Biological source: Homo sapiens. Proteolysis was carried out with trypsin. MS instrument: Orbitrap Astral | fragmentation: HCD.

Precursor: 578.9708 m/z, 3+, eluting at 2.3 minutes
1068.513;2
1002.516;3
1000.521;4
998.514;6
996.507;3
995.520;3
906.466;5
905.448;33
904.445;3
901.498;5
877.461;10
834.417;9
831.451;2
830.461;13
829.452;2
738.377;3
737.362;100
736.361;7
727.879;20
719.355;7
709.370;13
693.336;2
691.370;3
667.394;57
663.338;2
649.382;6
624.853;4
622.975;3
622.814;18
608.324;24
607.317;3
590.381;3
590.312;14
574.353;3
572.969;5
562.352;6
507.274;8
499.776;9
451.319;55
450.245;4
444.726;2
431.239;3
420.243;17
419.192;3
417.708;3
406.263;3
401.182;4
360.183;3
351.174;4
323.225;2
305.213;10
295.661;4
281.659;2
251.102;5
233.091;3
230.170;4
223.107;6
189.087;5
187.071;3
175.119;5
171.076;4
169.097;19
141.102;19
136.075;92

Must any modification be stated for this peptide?
Yes, namely a TMTpro tag on the N-terminus and a TMTpro tag on K10.

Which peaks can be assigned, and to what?
y1 +K[+304.2071] 451.319
y3 +SE 667.394
y4 +Y 830.461
y5 +A 901.498
y6^2 +P 499.776
b1 +[+304.2071]-D 420.243
b2 +S 507.274
b3 +T 608.324
b4 +E 737.362
b5 +P 834.417
b6 +A 905.448
b7 +Y 1068.513
y2-H2O 562.352
y3-H2O 649.382
b3-H2O 590.312
b4-H2O 719.355
a4 709.370
a6 877.461
prec-H2O^3 572.969
internal PA-CO 141.102
internal PA 169.097
internal ST-H2O 171.076
internal ST 189.087
internal YS-CO 223.107
internal YS-H2O 233.091
internal YS 251.102
internal PAYS 419.192
imm(Y) 136.075
tag ion 305.213

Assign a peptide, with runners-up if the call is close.
[+304.2071]-DSTEPAYSEK[+304.2071], probability 0.99

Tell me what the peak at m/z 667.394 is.
m/z 667.394: y3, the last 3 residues (SEK), charge 1+.

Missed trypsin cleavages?
None present.

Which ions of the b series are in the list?
b1, b2, b3, b4, b5, b6 and b7.

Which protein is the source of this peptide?
Elongation factor 1-alpha 2 (EEF1A2, Q05639), residues 156 to 165.